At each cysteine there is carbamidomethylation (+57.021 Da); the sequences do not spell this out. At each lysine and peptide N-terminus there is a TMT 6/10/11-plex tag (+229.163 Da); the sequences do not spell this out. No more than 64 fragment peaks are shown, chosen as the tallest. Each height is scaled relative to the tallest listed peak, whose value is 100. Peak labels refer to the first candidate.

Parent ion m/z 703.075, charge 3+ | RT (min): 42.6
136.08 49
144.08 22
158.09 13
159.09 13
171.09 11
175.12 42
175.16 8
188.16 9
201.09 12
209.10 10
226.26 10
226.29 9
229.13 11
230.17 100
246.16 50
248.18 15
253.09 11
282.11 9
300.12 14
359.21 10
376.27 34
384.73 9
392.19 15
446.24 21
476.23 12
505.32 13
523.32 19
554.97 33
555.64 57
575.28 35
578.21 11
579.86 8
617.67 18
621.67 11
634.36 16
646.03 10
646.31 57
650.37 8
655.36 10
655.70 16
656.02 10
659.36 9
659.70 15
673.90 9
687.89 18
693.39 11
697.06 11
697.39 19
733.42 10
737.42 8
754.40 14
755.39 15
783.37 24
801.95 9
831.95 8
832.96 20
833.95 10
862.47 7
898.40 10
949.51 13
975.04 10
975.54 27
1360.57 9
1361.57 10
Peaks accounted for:
376.27 → y(1)+
505.32 → y(2)+
634.36 → y(3)+
733.42 → y(4)+
862.47 → y(5)+
949.51 → y(6)+
359.21 → b(1)+
523.32 → b(5)++
579.86 → b(6)++
687.89 → b(8)++
737.42 → b(9)++
801.95 → b(10)++
697.06 → parent-H2O+++
697.39 → parent-NH3+++
230.17 → whole tag
Best hit: ELKESLSEVEEK, probability 0.99
PTMs: only the fixed ones | Chemical formula: C84[13C]12H162N17[15N]3O31 | Cleavages seen: 8 of 11 | Protein: Leucine-rich repeat flightless-interacting protein 2 (LRRFIP2, Q9Y608) | Protein's organism: Homo sapiens | Residues whose order the peaks leave open: L2-S5

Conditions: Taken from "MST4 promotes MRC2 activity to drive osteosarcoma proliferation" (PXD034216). Species sampled: Homo sapiens. The sample: strain: SaOS-2; material: osteosarcoma cells; tmt mix: MST4 overexpression and empty vector control, three replicates each. The sample was digested using trypsin. Mass spectrometer Orbitrap Fusion, fragmentation HCD.